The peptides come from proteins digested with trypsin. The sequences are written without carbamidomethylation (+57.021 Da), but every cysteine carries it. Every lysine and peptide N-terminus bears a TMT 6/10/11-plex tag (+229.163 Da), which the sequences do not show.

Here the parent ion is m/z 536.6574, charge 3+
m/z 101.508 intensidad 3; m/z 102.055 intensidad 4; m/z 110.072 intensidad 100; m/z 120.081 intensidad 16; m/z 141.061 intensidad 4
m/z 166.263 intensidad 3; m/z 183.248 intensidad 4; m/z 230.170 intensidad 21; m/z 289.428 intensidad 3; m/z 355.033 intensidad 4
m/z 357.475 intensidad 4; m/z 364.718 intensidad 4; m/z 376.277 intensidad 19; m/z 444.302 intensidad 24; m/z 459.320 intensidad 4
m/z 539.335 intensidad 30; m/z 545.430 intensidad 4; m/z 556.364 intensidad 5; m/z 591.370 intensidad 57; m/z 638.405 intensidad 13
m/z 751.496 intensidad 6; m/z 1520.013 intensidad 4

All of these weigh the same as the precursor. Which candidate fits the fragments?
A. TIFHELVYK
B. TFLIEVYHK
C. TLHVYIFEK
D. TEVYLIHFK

Chosen: A (TIFHELVYK).

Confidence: firm, 99%
Annotation: 376.277 y1+, 539.335 y2+, 638.405 y3+, 751.496 y4+, 444.302 b2+, 591.370 b3+, 364.718 b4++, 102.055 imm(E), 110.072 imm(H), 120.081 imm(F), 230.170 whole tag